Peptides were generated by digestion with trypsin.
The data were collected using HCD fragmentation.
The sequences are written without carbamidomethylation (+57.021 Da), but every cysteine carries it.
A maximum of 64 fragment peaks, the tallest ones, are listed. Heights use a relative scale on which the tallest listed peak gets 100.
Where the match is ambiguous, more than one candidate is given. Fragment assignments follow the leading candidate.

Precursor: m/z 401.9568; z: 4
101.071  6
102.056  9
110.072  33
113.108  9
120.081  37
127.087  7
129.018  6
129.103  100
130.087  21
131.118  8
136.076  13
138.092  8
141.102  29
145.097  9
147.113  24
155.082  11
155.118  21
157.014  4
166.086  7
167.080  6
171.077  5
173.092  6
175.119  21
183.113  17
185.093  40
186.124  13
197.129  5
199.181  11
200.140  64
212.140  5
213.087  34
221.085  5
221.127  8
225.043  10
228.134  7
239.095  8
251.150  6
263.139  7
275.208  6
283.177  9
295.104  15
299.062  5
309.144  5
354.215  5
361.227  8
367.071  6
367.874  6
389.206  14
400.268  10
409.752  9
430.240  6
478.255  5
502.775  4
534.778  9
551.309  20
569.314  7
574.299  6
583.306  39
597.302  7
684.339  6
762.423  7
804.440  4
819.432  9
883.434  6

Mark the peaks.
m/z 101.071: immonium Q
m/z 120.081: immonium F
m/z 129.103: y1-18
m/z 130.087: y1-17
m/z 147.113: y1
m/z 200.140: a2
m/z 228.134: b2
m/z 275.208: y2
m/z 283.177: internal PGK
m/z 354.215: internal PGKA
m/z 389.206: y10(3+)
m/z 534.778: y9(2+)
m/z 551.309: y10-64(2+)
m/z 569.314: y4
m/z 574.299: y10-18(2+)
m/z 583.306: y10(2+)
m/z 597.302: internal PGKAQD
m/z 684.339: y5
m/z 819.432: y7-64
m/z 883.434: y7

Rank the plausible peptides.
#1 NLPDPGKAQDFM[+15.9949]KK, probability 99%

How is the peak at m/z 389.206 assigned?
The ion observed at m/z 389.206 is y10(3+). It represents the last 10 residues (PGKAQDFMKK), charge 3+.

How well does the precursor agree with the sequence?
Error -2.9 ppm vs. calculated m/z 401.9580.

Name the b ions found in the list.
b2.